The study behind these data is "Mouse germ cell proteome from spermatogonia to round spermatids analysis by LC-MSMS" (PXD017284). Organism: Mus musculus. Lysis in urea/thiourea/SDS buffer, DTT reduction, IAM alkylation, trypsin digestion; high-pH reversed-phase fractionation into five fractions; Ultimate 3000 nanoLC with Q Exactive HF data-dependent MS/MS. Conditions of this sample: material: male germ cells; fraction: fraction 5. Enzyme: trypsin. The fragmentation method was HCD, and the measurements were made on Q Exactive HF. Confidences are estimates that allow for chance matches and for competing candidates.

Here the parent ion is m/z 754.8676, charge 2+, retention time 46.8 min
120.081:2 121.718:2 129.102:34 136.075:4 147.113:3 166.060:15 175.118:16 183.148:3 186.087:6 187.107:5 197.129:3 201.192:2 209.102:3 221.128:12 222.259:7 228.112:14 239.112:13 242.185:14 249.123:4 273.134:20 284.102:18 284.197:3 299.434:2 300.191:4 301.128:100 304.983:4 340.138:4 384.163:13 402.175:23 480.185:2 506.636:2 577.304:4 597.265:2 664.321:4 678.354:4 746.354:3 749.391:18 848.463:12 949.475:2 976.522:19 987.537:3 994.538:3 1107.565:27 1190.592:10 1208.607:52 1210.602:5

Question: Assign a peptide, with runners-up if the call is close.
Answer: YHTMQVATSIMAR
ID confidence: confident

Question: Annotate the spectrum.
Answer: 136.075 = immonium Y, 175.118 = y(1), 239.112 = int HT, 273.134 = a(2), 301.128 = b(2), 384.163 = b(3)-H2O, 402.175 = b(3), 577.304 = y(5), 678.354 = y(6), 746.354 = precursor-NH3(2+), 749.391 = y(7), 848.463 = y(8), 976.522 = y(9), 1107.565 = y(10), 1190.592 = y(11)-H2O, 1208.607 = y(11)

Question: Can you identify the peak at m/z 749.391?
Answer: m/z 749.391 is due to y(7), that is, the last 7 residues (ATSIMAR), charge 1+.

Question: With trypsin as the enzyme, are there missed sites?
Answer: No missed sites.

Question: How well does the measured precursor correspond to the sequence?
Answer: Calculated m/z: 754.8711; error: -4.6 ppm.

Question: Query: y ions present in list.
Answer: y1, y5, y6, y7, y8, y9, y10 and y11.